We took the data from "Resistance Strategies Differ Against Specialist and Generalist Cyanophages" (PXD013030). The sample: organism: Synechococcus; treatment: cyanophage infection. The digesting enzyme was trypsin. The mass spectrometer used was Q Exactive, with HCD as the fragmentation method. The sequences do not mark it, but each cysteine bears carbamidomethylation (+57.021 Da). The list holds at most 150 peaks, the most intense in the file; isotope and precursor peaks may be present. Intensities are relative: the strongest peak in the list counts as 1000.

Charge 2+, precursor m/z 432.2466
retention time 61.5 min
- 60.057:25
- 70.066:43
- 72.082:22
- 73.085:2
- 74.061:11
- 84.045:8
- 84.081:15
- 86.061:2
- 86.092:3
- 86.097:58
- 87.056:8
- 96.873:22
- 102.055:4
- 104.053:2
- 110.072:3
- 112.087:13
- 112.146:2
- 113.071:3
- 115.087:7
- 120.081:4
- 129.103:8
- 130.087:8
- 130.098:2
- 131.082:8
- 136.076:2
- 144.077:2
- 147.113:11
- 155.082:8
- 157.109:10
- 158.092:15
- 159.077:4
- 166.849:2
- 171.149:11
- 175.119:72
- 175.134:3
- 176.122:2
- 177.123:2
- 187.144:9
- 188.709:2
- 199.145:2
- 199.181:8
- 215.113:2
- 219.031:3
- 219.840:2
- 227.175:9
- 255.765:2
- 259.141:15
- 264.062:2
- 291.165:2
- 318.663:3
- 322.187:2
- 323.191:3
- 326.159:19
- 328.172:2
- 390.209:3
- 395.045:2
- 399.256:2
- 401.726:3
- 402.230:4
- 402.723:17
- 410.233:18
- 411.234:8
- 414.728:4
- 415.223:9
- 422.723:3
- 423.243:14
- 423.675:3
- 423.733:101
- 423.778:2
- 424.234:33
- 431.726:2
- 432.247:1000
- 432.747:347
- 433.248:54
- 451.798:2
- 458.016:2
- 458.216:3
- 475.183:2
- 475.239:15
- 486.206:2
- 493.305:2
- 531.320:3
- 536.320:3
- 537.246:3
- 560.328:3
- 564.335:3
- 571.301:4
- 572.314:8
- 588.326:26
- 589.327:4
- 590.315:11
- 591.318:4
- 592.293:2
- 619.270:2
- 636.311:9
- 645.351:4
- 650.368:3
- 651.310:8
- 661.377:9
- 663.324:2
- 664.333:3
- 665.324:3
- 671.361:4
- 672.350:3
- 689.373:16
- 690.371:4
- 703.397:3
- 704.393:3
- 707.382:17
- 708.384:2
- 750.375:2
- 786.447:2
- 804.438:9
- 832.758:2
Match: RGNFLTR 0.99
Elemental formula: C37H62N14O10
Calculated mass: 862.4773 Da
Precursor error: +1.5 ppm
Backbone bonds with an ion: 6 of 6
Precursor neutral mass: 862.479 Da
Annotation: y1 at 175.119; y4 at 536.320; y5 at 650.368; y6 at 707.382; b3 at 328.172; b4 at 475.239; b5 at 588.326; b6 at 689.373; y1-H2O at 157.109; y1-NH3 at 158.092; y2-NH3 at 259.141; b4-NH3 at 458.216; b5-NH3 at 571.301; b6-H2O at 671.361; b6-NH3 at 672.350; a5 at 560.328; a6 at 661.377; precursor-H2O^2+ at 423.243; precursor-NH3^2+ at 423.733; precursor^2+ at 432.247; imm T at 74.061; imm L/I at 86.097; imm N at 87.056; imm R-NH3 at 112.087; imm F at 120.081; y1 13C at 176.122; precursor-NH3^2+ 13C at 424.234; precursor^2+ 13C at 432.747; precursor^2+ 13C2 at 433.248; b5 13C at 589.327; b6 13C at 690.371; y6 13C at 708.384